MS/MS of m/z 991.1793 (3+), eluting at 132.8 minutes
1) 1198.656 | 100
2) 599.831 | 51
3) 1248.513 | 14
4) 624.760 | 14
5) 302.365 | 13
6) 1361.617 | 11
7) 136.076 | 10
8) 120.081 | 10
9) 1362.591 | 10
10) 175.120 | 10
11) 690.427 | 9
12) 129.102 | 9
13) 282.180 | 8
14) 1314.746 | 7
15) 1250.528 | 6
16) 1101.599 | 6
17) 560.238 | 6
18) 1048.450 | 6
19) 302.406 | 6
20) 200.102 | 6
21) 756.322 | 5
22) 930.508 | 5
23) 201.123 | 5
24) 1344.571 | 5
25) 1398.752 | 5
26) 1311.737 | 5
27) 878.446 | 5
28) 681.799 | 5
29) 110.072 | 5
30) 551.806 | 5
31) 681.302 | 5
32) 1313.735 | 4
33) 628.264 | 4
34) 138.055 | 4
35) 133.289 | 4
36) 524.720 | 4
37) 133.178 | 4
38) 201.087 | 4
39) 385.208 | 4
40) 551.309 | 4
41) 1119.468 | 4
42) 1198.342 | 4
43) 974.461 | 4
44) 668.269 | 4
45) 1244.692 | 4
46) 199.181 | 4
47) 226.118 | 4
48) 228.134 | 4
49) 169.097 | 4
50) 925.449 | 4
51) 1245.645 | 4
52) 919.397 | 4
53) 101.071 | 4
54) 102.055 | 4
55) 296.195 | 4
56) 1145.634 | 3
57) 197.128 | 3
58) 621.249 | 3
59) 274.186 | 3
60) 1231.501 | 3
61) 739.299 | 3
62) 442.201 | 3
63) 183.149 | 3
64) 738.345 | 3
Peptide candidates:
  AQNQGEGAYEAELIVSIPPQADFIGVVR, probability 99%
Molecular formula: C132H207N35O43
Error: +2.5 ppm
Order not fixed by the main ion series: A1-Q2, N3-Q4, G5-E6, G7-A8, I14-V15, P19-D22, F23-V26
Fragment ions: 101.07 Imm-Q; 102.06 Imm-E; 120.08 Imm-F; 136.08 Imm-Y; 175.12 y1; 200.10 b2; 201.09 internal-EA; 201.12 internal-SI; 226.12 internal-PQ; 274.19 y2; 442.20 b4; 551.31 y10²⁺; 551.81 y10²⁺ iso1; 599.83 y11²⁺; 628.26 b6; 668.27 b7-NH3; 690.43 y6; 739.30 b8-NH3; 756.32 b8; 919.40 b9; 1048.45 b10; 1101.60 y10; 1119.47 b11; 1198.66 y11; 1231.50 b12-NH3; 1248.51 b12; 1311.74 y12; 1344.57 b13-NH3; 1361.62 b13; 1398.75 y13

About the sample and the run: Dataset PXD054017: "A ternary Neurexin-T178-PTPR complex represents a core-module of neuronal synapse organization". Species in the dataset: Mus musculus and Rattus norvegicus. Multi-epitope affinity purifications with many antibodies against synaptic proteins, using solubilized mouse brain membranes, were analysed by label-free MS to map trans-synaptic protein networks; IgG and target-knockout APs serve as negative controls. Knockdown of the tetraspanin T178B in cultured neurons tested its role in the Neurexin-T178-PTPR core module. The sample: material: brain membrane fraction; treatment: none (input membranes); method: Q Exactive HF-X, HCD top25. Protease for the digest: trypsin. Fragmented using HCD.